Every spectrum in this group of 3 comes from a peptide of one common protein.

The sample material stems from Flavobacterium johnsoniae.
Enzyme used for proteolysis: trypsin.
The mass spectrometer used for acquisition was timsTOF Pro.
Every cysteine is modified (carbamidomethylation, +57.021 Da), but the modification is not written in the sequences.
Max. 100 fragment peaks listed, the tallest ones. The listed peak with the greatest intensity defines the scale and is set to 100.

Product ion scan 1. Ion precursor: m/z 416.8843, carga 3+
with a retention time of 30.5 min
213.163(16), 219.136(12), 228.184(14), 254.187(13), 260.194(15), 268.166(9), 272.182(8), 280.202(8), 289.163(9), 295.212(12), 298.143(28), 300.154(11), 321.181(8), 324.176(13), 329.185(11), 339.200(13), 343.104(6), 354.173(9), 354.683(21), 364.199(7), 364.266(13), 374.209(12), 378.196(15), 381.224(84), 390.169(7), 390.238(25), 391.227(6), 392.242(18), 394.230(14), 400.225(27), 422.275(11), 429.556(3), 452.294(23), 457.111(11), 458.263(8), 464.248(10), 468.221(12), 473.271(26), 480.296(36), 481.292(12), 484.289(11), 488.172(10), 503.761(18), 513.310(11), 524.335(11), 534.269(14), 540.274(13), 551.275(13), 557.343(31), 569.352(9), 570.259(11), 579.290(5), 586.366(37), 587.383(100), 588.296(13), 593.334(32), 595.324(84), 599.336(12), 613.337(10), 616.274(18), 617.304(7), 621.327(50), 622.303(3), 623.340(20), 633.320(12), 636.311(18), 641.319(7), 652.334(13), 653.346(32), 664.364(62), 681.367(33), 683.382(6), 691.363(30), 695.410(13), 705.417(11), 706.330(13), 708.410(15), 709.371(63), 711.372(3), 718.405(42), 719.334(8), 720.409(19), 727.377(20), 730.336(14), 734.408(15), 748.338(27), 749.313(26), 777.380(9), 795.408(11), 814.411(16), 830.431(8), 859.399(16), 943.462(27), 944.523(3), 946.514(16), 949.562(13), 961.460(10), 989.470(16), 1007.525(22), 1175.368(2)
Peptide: EIRVDGGMMLK [0.90]
Peak assignments: 381.224 b(3)-H2O; 595.324 b(5)-H2O; 709.371 b(7)-H2O; 480.296 b(4)-H2O; 727.377 b(7); 503.761 y(9)(2+); 636.311 y(6); 989.470 b(9); 260.194 y(2); 652.334 b(6)-H2O; 374.209 y(3)-NH3; 484.289 int. IRVD; 613.337 b(5); 961.460 a(9); 579.290 y(5)

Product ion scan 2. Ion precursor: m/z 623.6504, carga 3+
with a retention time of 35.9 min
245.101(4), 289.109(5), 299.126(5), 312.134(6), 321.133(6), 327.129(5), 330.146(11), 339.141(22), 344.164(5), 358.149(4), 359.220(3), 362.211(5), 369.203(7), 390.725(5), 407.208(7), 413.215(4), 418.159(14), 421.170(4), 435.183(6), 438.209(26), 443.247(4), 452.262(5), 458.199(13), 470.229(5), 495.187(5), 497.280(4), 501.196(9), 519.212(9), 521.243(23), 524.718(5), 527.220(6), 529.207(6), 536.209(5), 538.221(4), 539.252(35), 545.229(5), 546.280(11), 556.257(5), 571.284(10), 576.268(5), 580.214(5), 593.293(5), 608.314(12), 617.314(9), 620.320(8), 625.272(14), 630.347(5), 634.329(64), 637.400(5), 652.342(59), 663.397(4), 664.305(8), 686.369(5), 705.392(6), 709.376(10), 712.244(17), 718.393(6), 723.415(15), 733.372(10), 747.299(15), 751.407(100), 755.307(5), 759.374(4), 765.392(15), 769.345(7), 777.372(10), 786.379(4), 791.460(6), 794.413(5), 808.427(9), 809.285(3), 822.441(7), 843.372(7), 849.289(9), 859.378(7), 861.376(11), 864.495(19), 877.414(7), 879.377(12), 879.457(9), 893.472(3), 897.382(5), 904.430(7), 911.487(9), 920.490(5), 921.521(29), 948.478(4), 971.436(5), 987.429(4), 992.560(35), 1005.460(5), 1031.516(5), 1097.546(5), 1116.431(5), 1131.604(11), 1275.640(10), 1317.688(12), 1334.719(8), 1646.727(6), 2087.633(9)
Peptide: SNHVTIVLGAINNTQSNS [0.99]
Peak assignments: 751.407 b(7); 634.329 b(6)-H2O; 652.342 b(6); 539.252 b(5); 992.560 b(10); 921.521 b(9); 438.209 b(4); 521.243 b(5)-H2O; 339.141 b(3); 864.495 b(8); 747.299 y(7)-NH3; 723.415 a(7); 418.159 y(4)-NH3; 458.199 int. NNTQ; 709.376 b(14)-NH3(2+); 435.183 y(4); 321.133 b(3)-H2O; 452.262 b(9)-H2O(2+); 1005.460 y(10); 413.215 int. AINN

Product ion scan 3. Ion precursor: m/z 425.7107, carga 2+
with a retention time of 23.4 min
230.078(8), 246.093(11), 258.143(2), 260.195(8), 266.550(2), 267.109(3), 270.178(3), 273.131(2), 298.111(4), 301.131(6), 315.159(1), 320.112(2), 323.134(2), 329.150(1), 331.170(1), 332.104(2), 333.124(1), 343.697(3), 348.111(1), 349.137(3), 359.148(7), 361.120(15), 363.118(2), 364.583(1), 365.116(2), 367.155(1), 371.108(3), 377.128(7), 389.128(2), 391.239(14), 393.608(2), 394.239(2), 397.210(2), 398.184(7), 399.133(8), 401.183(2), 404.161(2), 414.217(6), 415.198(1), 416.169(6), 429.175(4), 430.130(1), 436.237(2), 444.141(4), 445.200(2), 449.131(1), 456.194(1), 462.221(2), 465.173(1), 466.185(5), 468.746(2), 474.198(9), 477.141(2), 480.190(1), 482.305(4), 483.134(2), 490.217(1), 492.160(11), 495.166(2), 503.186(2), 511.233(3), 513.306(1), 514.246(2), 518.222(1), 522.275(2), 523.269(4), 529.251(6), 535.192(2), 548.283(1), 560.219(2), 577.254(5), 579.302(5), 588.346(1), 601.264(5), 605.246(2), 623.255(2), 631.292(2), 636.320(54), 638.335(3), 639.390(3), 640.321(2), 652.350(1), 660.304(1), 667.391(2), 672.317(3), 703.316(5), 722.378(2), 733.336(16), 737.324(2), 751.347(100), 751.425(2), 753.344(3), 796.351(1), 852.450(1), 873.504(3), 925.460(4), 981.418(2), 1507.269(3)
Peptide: VDGGMMLK [0.99]
Peak assignments: 751.347 y(7); 636.320 y(6); 733.336 y(7)-H2O; 361.120 int. DGGM; 391.239 y(3); 230.078 int. DGG; 260.195 y(2); 377.128 int. GGMM; 579.302 y(5); 522.275 y(4); 320.112 int. GMM; 329.150 b(4)

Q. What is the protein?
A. Large ribosomal subunit protein uL22 (rplV, A5FMZ5).

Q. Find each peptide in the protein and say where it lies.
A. EIRVDGGMMLK (93-103), VDGGMMLK (96-103), SNHVTIVLGAINNTQSNS (120-137).

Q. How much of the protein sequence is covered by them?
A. Coverage 21% (29/137 residues).